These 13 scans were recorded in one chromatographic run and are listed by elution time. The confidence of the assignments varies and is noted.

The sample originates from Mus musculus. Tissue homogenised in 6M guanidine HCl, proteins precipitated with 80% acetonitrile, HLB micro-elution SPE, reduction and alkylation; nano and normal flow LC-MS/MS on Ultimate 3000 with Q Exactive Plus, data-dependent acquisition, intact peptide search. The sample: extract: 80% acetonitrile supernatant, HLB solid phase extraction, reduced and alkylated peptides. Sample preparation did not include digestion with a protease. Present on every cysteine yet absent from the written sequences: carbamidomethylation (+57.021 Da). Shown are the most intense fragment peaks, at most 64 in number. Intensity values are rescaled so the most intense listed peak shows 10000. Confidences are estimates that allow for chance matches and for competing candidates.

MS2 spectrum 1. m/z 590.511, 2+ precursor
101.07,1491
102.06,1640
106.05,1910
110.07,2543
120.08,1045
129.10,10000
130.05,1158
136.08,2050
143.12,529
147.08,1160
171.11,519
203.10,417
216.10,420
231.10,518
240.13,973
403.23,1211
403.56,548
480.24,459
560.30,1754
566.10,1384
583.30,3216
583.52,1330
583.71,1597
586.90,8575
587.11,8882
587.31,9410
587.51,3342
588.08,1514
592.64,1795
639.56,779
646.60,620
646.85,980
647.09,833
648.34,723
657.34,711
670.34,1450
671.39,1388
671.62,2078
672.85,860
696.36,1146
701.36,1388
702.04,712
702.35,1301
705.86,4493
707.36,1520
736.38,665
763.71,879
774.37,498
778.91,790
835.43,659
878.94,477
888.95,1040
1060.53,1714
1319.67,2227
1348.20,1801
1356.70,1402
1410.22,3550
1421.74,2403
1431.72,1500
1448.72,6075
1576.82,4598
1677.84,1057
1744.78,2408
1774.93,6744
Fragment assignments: none made
Call: unknown

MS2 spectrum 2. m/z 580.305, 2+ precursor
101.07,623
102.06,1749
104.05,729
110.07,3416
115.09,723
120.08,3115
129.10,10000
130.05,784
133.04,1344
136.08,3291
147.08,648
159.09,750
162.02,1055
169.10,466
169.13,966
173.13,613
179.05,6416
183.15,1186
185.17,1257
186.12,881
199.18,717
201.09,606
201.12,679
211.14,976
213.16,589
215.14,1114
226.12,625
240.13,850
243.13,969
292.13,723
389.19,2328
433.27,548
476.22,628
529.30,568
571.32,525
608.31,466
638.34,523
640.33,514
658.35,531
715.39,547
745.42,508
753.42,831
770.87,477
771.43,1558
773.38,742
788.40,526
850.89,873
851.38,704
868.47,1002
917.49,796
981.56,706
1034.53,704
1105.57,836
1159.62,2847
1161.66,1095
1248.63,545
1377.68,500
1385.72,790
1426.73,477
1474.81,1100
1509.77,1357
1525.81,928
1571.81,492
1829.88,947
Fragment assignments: none made
Call: no confident match

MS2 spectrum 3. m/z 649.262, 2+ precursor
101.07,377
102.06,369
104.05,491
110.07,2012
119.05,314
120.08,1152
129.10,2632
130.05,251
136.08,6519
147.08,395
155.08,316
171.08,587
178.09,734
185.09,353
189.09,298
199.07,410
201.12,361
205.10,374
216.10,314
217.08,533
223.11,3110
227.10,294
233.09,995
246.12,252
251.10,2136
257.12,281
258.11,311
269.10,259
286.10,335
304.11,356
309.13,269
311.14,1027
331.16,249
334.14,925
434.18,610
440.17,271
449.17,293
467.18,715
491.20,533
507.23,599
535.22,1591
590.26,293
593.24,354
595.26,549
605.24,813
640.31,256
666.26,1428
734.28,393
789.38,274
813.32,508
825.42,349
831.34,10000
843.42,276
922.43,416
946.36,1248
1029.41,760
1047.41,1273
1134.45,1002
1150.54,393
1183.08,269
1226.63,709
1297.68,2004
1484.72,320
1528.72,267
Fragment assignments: 434.18 -> y3, 491.20 -> y4, 605.24 -> y5, 734.28 -> y6, 831.34 -> y7, 946.36 -> y8, 1047.41 -> y9, 1134.45 -> y10, 251.10 -> b2, 467.18 -> b4, 813.32 -> y7-H2O, 1029.41 -> y9-H2O, 233.09 -> b2-H2O, 334.14 -> b3-H2O, 449.17 -> b4-H2O, 223.11 -> a2, 171.08 -> internal-ST-H2O, 189.09 -> internal-ST, 199.07 -> internal-TD-H2O, 217.08 -> internal-TD, 227.10 -> internal-PE, 269.10 -> internal-HM, 286.10 -> internal-STD-H2O, 304.11 -> internal-STD, 309.13 -> internal-NGH, 440.17 -> internal-NGHM, 535.22 -> internal-PENGH, 666.26 -> internal-PENGHM, 102.06 -> imm(E), 104.05 -> imm(M), 110.07 -> imm(H), 120.08 -> imm(F), 136.08 -> imm(Y)
Call: YSTDPENGHMF
Posterior probability: 0.99
Elemental formula: C56H76N14O20S
Backbone bonds with an ion: 8 of 10
Organism: Mus musculus

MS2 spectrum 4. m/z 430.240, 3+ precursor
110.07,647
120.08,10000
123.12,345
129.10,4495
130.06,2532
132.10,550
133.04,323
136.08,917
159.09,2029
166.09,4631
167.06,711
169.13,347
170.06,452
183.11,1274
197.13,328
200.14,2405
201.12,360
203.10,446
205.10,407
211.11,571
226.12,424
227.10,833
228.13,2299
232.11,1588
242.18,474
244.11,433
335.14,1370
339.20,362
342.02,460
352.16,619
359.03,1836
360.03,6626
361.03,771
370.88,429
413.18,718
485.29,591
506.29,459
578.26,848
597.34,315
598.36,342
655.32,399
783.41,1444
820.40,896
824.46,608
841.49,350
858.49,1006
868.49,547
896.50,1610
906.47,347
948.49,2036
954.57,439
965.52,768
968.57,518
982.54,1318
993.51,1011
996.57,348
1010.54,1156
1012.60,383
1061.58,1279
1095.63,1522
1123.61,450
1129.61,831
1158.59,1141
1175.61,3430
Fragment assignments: none made
Call: no reliable match

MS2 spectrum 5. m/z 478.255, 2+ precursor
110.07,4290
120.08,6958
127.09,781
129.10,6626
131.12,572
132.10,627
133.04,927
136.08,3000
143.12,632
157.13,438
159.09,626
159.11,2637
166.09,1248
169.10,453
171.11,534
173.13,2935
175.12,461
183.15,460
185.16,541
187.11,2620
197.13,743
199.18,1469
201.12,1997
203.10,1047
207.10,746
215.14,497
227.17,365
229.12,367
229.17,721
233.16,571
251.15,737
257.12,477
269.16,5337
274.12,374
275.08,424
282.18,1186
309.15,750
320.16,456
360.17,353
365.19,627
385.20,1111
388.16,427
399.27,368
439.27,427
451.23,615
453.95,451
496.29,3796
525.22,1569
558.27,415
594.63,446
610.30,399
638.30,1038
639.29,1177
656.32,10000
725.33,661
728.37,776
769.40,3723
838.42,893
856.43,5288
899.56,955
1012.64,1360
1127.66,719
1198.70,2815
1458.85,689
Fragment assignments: 132.10 -> y1, 269.16 -> y2, 439.27 -> y4, 496.29 -> y5, 656.32 -> y6, 769.40 -> y7, 385.20 -> y7++, 856.43 -> y8, 187.11 -> b2, 251.15 -> y2-H2O, 838.42 -> y8-H2O, 169.10 -> b2-H2O, 282.18 -> b3-H2O, 159.11 -> a2, 143.12 -> internal-GI-CO, 171.11 -> internal-GI, 173.13 -> internal-SI-CO, 201.12 -> internal-SI, 274.12 -> internal-IC, 275.08 -> internal-CGG, 365.19 -> internal-GGIH, 388.16 -> internal-ICGG, 110.07 -> imm(H), 133.04 -> imm(C(cam))
Call: VSICGGIHL
Posterior probability: 0.99
Elemental formula: C41H70N12O12S
Backbone bonds with an ion: 7 of 8
Organism: Mus musculus

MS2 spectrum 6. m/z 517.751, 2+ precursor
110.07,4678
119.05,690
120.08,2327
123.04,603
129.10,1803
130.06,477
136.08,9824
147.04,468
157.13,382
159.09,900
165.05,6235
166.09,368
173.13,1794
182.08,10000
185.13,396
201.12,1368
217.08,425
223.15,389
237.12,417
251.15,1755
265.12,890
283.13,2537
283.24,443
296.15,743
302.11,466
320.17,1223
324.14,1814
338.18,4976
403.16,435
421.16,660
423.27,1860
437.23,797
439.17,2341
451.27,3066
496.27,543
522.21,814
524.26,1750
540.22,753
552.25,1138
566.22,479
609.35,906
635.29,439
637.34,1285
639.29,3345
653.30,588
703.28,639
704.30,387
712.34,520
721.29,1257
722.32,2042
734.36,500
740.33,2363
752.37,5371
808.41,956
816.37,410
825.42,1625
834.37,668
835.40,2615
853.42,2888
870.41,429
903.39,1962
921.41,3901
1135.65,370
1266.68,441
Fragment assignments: 182.08 -> y1, 283.13 -> y2, 721.29 -> y5, 834.37 -> y6, 921.41 -> y7, 201.12 -> b2, 451.27 -> b4, 637.34 -> b5, 752.37 -> b6, 853.42 -> b7, 265.12 -> y2-H2O, 566.22 -> y4-H2O, 703.28 -> y5-H2O, 816.37 -> y6-H2O, 903.39 -> y7-H2O, 734.36 -> b6-H2O, 835.40 -> b7-H2O, 173.13 -> a2, 423.27 -> a4, 609.35 -> a5, 825.42 -> a7, 217.08 -> internal-DT, 223.15 -> internal-LH-CO, 251.15 -> internal-LH, 296.15 -> internal-HW-CO, 302.11 -> internal-WD, 320.17 -> internal-SLH-H2O, 324.14 -> internal-HW, 338.18 -> internal-SLH, 403.16 -> internal-WDT, 437.23 -> internal-LHW, 439.17 -> internal-HWD, 524.26 -> internal-SLHW, 540.22 -> internal-HWDT, 552.25 -> internal-LHWD, 110.07 -> imm(H), 136.08 -> imm(Y), 159.09 -> imm(W)
Call: ISLHWDTY
Posterior probability: 0.99
Elemental formula: C49H67N11O14
Backbone bonds with an ion: 7 of 7
Organism: Mus musculus

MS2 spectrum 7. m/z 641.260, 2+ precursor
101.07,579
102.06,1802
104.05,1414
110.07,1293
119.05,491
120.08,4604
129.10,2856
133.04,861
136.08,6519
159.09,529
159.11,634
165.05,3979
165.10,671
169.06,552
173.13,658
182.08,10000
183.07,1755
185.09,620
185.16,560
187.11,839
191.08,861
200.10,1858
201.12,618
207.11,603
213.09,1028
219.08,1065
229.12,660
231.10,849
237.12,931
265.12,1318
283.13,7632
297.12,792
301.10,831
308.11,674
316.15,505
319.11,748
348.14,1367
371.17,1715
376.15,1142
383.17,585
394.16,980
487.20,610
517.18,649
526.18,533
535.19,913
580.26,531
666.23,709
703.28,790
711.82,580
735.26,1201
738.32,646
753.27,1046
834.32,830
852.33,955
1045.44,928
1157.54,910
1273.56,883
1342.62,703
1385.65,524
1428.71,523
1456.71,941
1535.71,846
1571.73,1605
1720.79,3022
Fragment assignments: 182.08 -> y1, 283.13 -> y2, 219.08 -> b2, 526.18 -> b4, 265.12 -> y2-H2O, 394.16 -> y3-H2O, 580.26 -> y5-H2O, 738.32 -> y7-H2O, 1045.44 -> y9-H2O, 348.14 -> b3-H2O, 666.23 -> b6-H2O, 753.27 -> b7-H2O, 852.33 -> b8-H2O, 191.08 -> a2, 159.11 -> internal-SV-CO, 187.11 -> internal-SV, 201.12 -> internal-VE-CO, 213.09 -> internal-ET-H2O, 229.12 -> internal-VE, 231.10 -> internal-ET, 301.10 -> internal-CGT-H2O, 308.11 -> internal-FC, 316.15 -> internal-SVE, 319.11 -> internal-CGT, 102.06 -> imm(E), 104.05 -> imm(M), 120.08 -> imm(F), 133.04 -> imm(C(cam)), 136.08 -> imm(Y)
Call: MSFCGTSVETY
Posterior probability: 0.90
Elemental formula: C54H80N12O20S2
Backbone bonds with an ion: 4 of 10
Organism: Mus musculus

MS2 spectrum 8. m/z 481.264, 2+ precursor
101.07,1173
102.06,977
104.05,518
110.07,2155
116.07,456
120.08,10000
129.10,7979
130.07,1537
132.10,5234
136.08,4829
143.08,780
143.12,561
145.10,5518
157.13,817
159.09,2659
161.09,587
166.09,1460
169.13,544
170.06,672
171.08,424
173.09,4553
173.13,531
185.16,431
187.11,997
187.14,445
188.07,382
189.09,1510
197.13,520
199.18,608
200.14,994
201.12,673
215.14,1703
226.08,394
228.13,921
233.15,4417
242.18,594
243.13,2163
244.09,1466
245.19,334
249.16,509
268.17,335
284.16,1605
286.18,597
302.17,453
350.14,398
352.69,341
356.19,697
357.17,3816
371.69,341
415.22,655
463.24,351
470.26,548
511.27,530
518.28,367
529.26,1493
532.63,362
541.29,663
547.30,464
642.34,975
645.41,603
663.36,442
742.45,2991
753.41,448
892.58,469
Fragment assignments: 132.10 -> y1, 233.15 -> y2, 173.09 -> b2, 286.18 -> b3, 415.22 -> b4, 529.26 -> b5, 642.34 -> b6, 215.14 -> y2-H2O, 302.17 -> y3-H2O, 268.17 -> b3-H2O, 145.10 -> a2, 357.17 -> internal-LEN, 470.26 -> internal-LENL, 102.06 -> imm(E)
Call: TALENLSTL
Posterior probability: 0.98
Elemental formula: C41H72N10O16
Backbone bonds with an ion: 7 of 8
Organism: Mus musculus

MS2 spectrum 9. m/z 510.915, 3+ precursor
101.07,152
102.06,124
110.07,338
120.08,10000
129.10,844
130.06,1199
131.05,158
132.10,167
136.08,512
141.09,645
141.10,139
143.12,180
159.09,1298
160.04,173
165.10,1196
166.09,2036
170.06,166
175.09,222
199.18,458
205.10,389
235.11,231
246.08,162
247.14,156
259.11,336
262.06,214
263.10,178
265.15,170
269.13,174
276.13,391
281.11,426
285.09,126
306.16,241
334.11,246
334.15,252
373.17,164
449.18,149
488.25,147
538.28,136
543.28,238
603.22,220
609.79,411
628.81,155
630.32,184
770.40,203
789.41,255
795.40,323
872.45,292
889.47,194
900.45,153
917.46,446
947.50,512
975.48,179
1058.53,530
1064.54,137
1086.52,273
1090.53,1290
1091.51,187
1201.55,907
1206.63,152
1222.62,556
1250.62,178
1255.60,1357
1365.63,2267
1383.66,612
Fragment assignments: 166.09 -> y1, 281.11 -> y2, 1255.60 -> y9, 1383.66 -> y10, 276.13 -> b2, 1064.54 -> b8, 1250.62 -> b9, 263.10 -> y2-H2O, 449.18 -> y3-H2O, 259.11 -> b2-NH3, 900.45 -> b7-NH3, 1222.62 -> a9, 306.16 -> internal-WF-CO, 334.15 -> internal-WF, 101.07 -> imm(Q), 120.08 -> imm(F), 159.09 -> imm(W)
Call: FQGNRKWFWDF
Posterior probability: 0.98
Elemental formula: C76H95N19O16
Backbone bonds with an ion: 5 of 10

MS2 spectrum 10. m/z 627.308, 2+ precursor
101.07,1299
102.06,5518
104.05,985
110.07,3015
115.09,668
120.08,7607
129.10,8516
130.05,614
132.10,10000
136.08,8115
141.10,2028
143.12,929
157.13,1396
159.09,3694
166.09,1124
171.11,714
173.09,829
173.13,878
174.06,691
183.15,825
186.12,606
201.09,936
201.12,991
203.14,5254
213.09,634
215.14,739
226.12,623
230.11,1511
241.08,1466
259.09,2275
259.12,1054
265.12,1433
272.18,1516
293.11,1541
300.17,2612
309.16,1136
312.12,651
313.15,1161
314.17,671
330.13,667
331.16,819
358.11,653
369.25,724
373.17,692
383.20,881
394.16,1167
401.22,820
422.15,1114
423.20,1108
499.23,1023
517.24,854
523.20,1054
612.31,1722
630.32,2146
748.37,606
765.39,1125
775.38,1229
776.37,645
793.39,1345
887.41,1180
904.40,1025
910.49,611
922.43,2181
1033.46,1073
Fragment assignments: 132.10 -> y1, 203.14 -> y2, 300.17 -> b2, 401.22 -> b3, 630.32 -> b5, 793.39 -> b6, 922.43 -> b7, 314.17 -> y3-H2O, 383.20 -> b3-H2O, 612.31 -> b5-H2O, 775.38 -> b6-H2O, 1033.46 -> b8-H2O, 272.18 -> a2, 312.12 -> internal-EEA-H2O, 313.15 -> internal-TQT-H2O, 330.13 -> internal-EEA, 331.16 -> internal-TQT, 394.16 -> internal-TYE, 422.15 -> internal-YEE, 517.24 -> internal-WTQT, 523.20 -> internal-TYEE, 101.07 -> imm(Q), 102.06 -> imm(E), 136.08 -> imm(Y), 159.09 -> imm(W)
Call: IWTQTYEEAL
Posterior probability: 0.99
Elemental formula: C58H84N12O19
Backbone bonds with an ion: 7 of 9
Organism: Mus musculus

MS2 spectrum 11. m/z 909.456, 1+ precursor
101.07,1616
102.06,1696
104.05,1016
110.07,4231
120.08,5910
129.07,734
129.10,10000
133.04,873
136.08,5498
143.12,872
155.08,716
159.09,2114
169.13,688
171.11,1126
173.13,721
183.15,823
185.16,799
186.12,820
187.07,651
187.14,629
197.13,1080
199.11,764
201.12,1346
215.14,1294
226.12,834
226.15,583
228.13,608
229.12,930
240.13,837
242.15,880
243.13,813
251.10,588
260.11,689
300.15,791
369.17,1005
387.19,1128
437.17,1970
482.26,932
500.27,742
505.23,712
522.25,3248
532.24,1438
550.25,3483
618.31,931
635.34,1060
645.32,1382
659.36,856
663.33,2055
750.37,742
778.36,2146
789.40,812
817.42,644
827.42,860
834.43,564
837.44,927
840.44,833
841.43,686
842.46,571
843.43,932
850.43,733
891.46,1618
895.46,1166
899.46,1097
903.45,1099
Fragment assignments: 659.36 -> y6, 251.10 -> b2, 437.17 -> b4, 550.25 -> b5, 663.33 -> b6, 778.36 -> b7, 229.12 -> y2-H2O, 532.24 -> b5-H2O, 645.32 -> b6-H2O, 522.25 -> a5, 635.34 -> a6, 300.15 -> internal-EGI, 387.19 -> internal-SEGI, 102.06 -> imm(E), 136.08 -> imm(Y)
Call: YSEGILDL
Posterior probability: 0.90
Elemental formula: C41H64N8O15
Backbone bonds with an ion: 5 of 7

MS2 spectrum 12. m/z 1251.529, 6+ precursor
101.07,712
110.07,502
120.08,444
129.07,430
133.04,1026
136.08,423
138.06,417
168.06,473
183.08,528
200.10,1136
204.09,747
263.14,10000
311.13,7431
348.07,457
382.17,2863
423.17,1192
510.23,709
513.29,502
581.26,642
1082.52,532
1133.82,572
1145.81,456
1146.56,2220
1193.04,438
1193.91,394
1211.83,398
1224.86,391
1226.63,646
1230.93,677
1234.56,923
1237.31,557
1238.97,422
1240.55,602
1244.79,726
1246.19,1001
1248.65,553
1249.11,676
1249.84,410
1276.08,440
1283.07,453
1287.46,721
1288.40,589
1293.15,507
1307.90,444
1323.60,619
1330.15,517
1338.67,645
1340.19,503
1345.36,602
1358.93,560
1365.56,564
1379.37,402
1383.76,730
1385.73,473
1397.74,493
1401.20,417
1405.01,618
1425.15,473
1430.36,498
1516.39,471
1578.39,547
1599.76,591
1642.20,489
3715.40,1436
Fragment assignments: none made
Call: unknown

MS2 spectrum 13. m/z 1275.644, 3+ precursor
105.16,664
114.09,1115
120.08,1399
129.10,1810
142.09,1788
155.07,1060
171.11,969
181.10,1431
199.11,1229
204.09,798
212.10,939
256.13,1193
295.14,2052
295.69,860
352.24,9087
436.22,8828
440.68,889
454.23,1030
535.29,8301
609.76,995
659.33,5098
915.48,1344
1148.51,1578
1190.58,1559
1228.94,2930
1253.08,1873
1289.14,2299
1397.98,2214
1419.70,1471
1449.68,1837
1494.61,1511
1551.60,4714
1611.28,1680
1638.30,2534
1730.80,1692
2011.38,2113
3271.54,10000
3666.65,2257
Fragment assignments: none made
Call: unidentified